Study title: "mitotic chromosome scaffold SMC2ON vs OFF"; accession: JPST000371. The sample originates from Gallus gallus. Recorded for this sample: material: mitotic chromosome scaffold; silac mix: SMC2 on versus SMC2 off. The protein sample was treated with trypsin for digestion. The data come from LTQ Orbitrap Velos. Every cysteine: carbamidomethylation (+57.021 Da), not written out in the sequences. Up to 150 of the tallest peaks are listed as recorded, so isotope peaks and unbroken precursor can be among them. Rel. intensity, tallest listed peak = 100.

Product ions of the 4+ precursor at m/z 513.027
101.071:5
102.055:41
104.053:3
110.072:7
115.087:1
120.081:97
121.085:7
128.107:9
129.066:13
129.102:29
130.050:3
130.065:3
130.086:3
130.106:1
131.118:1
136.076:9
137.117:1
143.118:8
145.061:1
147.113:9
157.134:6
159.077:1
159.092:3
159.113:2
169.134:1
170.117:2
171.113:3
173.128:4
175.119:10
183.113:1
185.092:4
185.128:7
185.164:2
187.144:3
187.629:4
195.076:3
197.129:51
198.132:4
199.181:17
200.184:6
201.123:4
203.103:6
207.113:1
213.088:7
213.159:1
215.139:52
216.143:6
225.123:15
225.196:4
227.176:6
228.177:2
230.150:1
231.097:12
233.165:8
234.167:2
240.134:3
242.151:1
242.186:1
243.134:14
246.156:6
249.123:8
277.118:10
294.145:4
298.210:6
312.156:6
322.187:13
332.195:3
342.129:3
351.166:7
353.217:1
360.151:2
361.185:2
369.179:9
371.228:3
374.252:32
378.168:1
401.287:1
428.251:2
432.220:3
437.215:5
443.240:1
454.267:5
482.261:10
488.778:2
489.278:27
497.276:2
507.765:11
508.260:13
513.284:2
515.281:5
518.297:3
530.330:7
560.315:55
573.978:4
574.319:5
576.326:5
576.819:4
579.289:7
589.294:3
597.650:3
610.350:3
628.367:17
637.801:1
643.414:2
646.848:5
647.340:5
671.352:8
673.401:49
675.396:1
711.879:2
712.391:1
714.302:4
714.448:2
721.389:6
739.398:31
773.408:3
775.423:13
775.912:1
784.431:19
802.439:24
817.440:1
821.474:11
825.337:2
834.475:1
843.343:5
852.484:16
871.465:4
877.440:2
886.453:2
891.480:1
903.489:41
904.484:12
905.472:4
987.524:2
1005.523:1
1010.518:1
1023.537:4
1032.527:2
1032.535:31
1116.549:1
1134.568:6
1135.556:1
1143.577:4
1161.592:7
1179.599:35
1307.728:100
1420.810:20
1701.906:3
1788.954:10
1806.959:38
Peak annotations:
147.11 y1
374.25 y3
187.63 y3^2
489.28 y4
560.32 y5
673.40 y6
802.44 y7
903.49 y8
1032.54 y9
1179.60 y10
646.85 y11^2
775.42 y13^2
573.98 y15^3
1806.96 y16
243.13 b2
628.37 b6
129.10 y1-H2O
130.09 y1-NH3
784.43 y7-H2O
443.24 y8-H2O^2
507.77 y9-H2O^2
508.26 y9-NH3^2
1161.59 y10-H2O
1701.91 y15-H2O
1788.95 y16-H2O
225.12 b2-H2O
312.16 b3-H2O
369.18 b4-H2O
482.26 b5-H2O
610.35 b6-H2O
739.40 b7-H2O
852.48 b8-H2O
102.06 a1
215.14 a2
143.12 internal-GL-CO
145.06 internal-SG
157.13 internal-LA-CO
171.11 internal-GL
173.13 internal-IS-CO
183.11 internal-IS-H2O
185.13 internal-LA
201.12 internal-IS
203.10 internal-ET-CO
213.09 internal-ET-H2O
231.10 internal-ET
242.19 internal-LK
249.12 internal-FE-CO
277.12 internal-FE
353.22 internal-LKE-H2O
371.23 internal-LKE
378.17 internal-FET
428.25 internal-GLKE
518.30 internal-KELF
120.08 imm(F)
121.09 imm(F) 13C
216.14 a2 13C
Matches:
1. EISGLKELFETELADARK	99%
PTMs: none | Monoisotopic mass: 2048.0790 Da | Intensity explained: 63% | Bonds covered: 14 of 17 | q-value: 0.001 | Protein: Lamin-B1 (LMNB1, P14731) | Residues whose order the peaks leave open: E1-I2, G4-L5, A16-R17